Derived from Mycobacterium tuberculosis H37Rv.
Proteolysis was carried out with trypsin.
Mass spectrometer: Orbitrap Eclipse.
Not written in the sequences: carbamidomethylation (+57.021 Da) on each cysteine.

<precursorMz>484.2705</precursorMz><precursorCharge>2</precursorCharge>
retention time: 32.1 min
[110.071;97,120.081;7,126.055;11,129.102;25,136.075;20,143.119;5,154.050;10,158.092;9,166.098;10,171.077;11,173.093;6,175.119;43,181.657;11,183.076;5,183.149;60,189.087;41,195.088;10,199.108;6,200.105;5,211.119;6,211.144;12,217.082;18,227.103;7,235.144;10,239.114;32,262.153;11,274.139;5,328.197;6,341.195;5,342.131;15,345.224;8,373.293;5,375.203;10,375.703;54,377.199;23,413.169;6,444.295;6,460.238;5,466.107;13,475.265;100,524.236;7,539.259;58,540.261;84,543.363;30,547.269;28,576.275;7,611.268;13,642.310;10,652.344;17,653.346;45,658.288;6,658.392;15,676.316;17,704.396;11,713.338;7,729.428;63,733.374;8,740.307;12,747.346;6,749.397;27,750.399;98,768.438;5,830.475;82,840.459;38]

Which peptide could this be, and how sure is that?
HTADVVAVR (prob. 99%)

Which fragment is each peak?
prec-H2O^2 = 475.265, Imm-H = 110.071, y8 = 830.475, y7 = 729.428, y1 = 175.119, b2 = 239.114, y5 = 543.363, y6 = 658.392, y1-NH3 = 158.092, y3 = 345.224, y4 = 444.295, a2 = 211.119, y3-NH3 = 328.197
Probable co-eluting peptide: TKPEDAAESM(+15.99)AMR (3+), giving y3 = 377.199, y4 = 524.236, y5 = 611.268, b6 = 642.310, y6 = 740.307